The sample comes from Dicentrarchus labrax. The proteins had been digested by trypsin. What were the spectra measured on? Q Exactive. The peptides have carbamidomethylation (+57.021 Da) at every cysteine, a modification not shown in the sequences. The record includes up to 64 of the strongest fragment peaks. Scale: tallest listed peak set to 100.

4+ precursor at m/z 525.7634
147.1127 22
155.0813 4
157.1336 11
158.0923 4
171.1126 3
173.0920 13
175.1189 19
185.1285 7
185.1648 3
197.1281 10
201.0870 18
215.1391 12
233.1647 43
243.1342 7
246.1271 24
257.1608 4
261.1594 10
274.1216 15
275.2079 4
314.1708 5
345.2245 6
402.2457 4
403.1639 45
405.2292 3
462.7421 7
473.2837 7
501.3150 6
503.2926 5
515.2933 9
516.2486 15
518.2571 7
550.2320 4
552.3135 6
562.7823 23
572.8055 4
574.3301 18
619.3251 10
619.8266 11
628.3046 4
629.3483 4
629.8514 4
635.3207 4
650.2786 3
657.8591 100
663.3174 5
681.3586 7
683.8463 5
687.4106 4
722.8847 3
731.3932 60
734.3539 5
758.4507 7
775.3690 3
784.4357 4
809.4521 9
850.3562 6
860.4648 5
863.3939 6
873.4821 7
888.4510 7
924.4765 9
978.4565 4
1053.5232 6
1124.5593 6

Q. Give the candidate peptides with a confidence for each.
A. CLELFAELAEDKENYKK
Probability correct: 99%
Not ruled out: nothing close

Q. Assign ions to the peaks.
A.
147.1127: y1+
275.2079: y2+
552.3135: y4+
681.3586: y5+
809.4521: y6+
405.2292: y6++
924.4765: y7+
462.7421: y7++
1053.5232: y8+
1124.5593: y9+
562.7823: y9++
619.3251: y10++
683.8463: y11++
274.1216: b2+
403.1639: b3+
516.2486: b4+
663.3174: b5+
734.3539: b6+
863.3939: b7+
518.2571: y8-H2O++
246.1271: a2+
635.3207: a5+
314.1708: int(AEL)
619.8266: y10++ isotope
Likely also present: IFGIDRDAITQAVR (3+, m/z 525.63): y1+ 175.1189, b2+ 261.1594, y3+ 345.2245, y4+ 473.2837, y5+ 574.3301, y6+ 687.4106, y7+ 758.4507, y8+ 873.4821, b8+ 888.4510